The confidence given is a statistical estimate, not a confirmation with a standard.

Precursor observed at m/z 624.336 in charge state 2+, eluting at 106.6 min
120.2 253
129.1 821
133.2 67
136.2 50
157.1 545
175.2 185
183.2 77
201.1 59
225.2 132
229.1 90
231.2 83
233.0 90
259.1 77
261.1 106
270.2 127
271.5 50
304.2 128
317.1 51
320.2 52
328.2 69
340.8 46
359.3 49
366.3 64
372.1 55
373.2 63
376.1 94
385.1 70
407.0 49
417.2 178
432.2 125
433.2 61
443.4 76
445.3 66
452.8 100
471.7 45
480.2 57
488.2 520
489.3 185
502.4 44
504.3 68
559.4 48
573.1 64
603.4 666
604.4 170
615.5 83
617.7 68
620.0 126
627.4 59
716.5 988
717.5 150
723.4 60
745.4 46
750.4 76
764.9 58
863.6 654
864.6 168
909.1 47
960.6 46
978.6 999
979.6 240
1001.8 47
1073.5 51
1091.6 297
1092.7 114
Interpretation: GVLDFLDALER [99%]
Calculated mass: 1246.6558 Da
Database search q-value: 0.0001
Fragment annotation: 978.6 y8, 716.5 y6, 129.1 a2, 603.4 y5, 863.6 y7, 157.1 b2, 488.2 y4, 1091.6 y9, 120.2 Imm-F, 979.6 y8 M+1, 489.3 y4 M+1, 175.2 y1, 417.2 y3, 604.4 y5 M+1, 864.6 y7 M+1, 717.5 y6 M+1, 304.2 y2, 270.2 b3, 432.2 y7(2+), 1092.7 y9 M+1, 615.5 precursor-H2O(2+), 385.1 b4, 504.3 a5, 627.4 b6-H2O, 960.6 y8-H2O

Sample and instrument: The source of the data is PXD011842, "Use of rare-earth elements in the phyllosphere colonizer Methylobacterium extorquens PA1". Source organism: Methylorubrum extorquens PA1. The sample: strain: PA1; material: bacterial cells. Digestion protease: trypsin. Fragmentation was carried out by HCD, with Orbitrap Fusion as the instrument. Fragments were measured at unit resolution, so match them within 0.5 m/z.